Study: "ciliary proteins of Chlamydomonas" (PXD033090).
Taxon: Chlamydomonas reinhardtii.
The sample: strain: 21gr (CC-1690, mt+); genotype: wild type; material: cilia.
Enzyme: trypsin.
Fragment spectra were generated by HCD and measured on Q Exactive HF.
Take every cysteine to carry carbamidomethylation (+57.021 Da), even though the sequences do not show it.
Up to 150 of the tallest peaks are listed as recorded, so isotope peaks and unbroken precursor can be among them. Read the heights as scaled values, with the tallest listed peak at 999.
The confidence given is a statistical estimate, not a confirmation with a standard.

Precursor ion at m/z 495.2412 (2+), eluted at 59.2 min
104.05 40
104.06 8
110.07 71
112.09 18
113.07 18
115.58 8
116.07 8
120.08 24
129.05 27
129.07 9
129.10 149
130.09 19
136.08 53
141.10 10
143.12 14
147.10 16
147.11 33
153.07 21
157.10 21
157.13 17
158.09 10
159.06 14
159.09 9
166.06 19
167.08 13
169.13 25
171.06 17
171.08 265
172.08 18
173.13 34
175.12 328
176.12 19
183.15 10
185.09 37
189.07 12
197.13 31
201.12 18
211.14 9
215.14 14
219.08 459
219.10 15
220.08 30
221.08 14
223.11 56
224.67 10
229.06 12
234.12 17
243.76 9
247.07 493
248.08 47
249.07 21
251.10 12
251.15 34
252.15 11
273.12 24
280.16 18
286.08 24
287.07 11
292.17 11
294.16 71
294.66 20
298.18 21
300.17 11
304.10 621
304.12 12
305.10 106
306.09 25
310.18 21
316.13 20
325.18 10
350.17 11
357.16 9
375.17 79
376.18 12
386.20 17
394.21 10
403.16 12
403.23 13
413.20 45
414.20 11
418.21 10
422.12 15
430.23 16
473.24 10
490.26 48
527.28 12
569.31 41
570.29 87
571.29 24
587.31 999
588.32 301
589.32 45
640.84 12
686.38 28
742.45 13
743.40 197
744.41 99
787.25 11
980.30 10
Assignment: DMGVPSLDR
Certainty: 99%
Modifications: none | Monoisotopic mass: 988.4648 Da | Mass error: +3.1 ppm | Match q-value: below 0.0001 | Organism: Chlamydomonas reinhardtii | Residues whose order the peaks leave open: D1-M2, L7-D8
Ions assigned: imm(M) at 104.05; imm(R-NH3) at 112.09; internal GV-CO at 129.10; internal GV at 157.10; y1-NH3 at 158.09; internal PS-H2O at 167.08; internal VP-CO at 169.13; internal SL-CO at 173.13; y1 at 175.12; y1 M+1 at 176.12; internal PS at 185.09; internal MG at 189.07; internal VP at 197.13; internal SL at 201.12; a2 at 219.08; a2 M+1 at 220.08; b2-H2O at 229.06; b2 at 247.07; b2 M+1 at 248.08; y2-NH3 at 273.12; internal PSL-H2O at 280.16; b3-H2O at 286.08; y5 2+ at 294.16; y5 2+ M+1 at 294.66; internal PSL at 298.18; b3 at 304.10; b3 M+1 at 305.10; a4 at 375.17; a4 M+1 at 376.18; y3-NH3 at 386.20; b4 at 403.16; y3 at 403.23; internal PSLD at 413.20; internal PSLD M+1 at 414.20; y4-NH3 at 473.24; y4 at 490.26; y5-H2O at 569.31; y5-NH3 at 570.29; y5-NH3 M+1 at 571.29; y5 at 587.31; y5 M+1 at 588.32; y5 M+2 at 589.32; y6 at 686.38; y7 at 743.40; y7 M+1 at 744.41